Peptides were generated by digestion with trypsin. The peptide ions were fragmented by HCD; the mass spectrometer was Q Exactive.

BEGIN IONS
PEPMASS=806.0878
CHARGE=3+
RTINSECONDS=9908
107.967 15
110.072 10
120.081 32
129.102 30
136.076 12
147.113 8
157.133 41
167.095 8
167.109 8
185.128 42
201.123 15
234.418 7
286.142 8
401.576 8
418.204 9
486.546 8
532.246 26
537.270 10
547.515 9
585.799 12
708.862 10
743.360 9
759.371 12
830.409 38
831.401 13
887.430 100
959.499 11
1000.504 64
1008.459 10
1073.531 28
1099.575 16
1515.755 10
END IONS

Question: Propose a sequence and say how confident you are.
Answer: AIISWMEKNPFVLGANLNGGER (0.99)

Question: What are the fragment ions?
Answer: 418.20 y4, 532.25 y5, 759.37 y7, 830.41 y8, 887.43 y9, 1000.50 y10, 1099.58 y11, 185.13 b2, 831.40 b7, 959.50 b8, 1073.53 b9, 537.27 b9++, 585.80 b10++, 708.86 b12++, 157.13 a2, 201.12 int(IS), 120.08 imm. F